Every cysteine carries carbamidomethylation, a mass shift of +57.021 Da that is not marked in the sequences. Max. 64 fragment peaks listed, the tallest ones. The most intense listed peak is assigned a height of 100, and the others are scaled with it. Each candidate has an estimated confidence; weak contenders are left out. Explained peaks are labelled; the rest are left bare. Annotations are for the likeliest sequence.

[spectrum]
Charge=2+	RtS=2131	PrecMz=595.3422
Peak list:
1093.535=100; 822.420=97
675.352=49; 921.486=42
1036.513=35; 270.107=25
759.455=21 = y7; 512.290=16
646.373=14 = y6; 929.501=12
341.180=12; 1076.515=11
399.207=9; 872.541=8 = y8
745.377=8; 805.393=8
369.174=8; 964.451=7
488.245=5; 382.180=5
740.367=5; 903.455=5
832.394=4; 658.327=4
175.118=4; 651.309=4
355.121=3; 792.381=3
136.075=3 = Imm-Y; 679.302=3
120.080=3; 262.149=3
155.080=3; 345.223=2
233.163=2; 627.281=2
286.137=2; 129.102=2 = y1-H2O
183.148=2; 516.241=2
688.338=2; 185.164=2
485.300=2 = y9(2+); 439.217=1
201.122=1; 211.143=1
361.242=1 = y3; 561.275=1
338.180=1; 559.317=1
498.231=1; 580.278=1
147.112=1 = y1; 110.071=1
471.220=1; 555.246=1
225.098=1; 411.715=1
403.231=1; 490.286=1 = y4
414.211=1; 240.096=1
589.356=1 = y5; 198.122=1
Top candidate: YGPLLGVETLK [90%]
PTMs: none
Molecular formula: C56H92N12O16
Theoretical neutral mass: 1188.6754 Da
Precursor error: -4.7 ppm
Bonds covered: 8 of 10
Protein match: Peroxisomal membrane protein PEX16 (PPAR00522_LOCUS1541, A0A7S0YA19)
Position in protein: 99-109
Observed mass: 1188.670 Da

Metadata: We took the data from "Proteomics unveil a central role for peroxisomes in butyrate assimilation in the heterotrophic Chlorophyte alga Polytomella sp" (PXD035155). Sample species: Polytomella sp. SAG 198.80. Conditions of this sample: strain: SAG 198.80; material: cells; medium: HAP medium with acetate (1 gC/L); time: exponential growth phase. Cleaved with trypsin. Spectra from Q Exactive HF.